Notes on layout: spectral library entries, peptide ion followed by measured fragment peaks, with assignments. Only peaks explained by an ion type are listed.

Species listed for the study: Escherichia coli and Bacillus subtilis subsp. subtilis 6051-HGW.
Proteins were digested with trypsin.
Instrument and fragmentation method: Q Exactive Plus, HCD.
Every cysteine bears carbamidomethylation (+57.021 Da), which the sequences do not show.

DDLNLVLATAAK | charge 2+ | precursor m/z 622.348
86.097	100	L/I immonium
88.040	9	a1
129.102	8	y1-H2O
147.113	10	y1
157.133	10	int LA-CO
185.128	9	int LA
200.139	15	y2-H2O
201.123	8	y2-NH3
203.066	17	a2
218.150	17	y2
228.134	36	int LN
231.061	44	b2
289.186	16	y3
316.151	10	a3
327.202	8	int NLV
344.145	24	b3
390.235	17	y4
440.179	6	b4-H2O
441.161	8	b4-NH3
458.188	27	b4
461.271	36	y5
554.245	7	b5-NH3
571.272	17	b5
574.356	83	y6
673.423	100	y7
786.509	51	y8
883.525	8	y9-NH3
900.551	44	y9
How sure: high, 99%

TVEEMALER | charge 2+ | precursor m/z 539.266
84.045	5	E-H2O immonium
86.097	10	L/I immonium
102.055	2	E immonium
104.053	3	M immonium
173.128	100	a2
175.119	8	y1
201.123	22	b2
229.118	2	int VE
241.082	2	int EE-H2O
259.093	3	int EE
304.161	5	y2
330.164	3	b3
417.245	5	y3
488.282	11	y4
619.323	14	y5
748.365	16	y6
859.395	5	y7-H2O
877.407	41	y7
How sure: high, 99%

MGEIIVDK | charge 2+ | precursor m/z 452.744
72.081	9	V immonium
84.045	9	E-H2O immonium
84.082	10	K-NH3 immonium
86.097	34	L/I immonium
102.056	7	E immonium
104.053	100	M immonium
129.103	13	y1-H2O
130.086	9	y1-NH3
147.113	16	y1
161.075	8	a2
187.071	5	int GE
189.070	18	b2
227.176	2	int II
244.129	2	y2-H2O
262.140	20	y2
290.119	2	a3
300.156	16	int GEI
318.113	17	b3
328.187	2	int IVD
356.220	3	int EII
361.209	19	y3
413.240	10	int GEII
431.200	2	b4
474.292	14	y4
587.376	10	y5
716.419	2	y6
773.440	11	y7
How sure: high, 99%

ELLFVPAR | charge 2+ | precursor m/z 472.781
70.066	11	P immonium
72.081	9	V immonium
84.045	5	E-H2O immonium
86.097	100	L/I immonium
102.055	4	a1
120.081	37	F immonium
169.097	2	int PA
175.119	22	y1
197.129	15	int VP
215.139	57	a2
225.123	8	b2-H2O
233.165	13	int LF-CO
243.134	26	b2
261.159	8	int LF
326.182	11	y3-NH3
338.208	18	b3-H2O
343.208	61	y3
356.218	3	b3
442.277	43	y4
485.277	3	b4-H2O
589.346	68	y5
702.428	23	y6
How sure: high, 99%

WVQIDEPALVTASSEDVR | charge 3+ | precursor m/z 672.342
258.160	36	a2
274.187	94	y2
414.211	14	b3
605.287	18	y5
692.320	72	y6
763.358	53	y7
771.363	30	b6
864.404	100	y8
939.455	37	b8
963.470	26	y9
1052.545	15	b9
How sure: high, 99%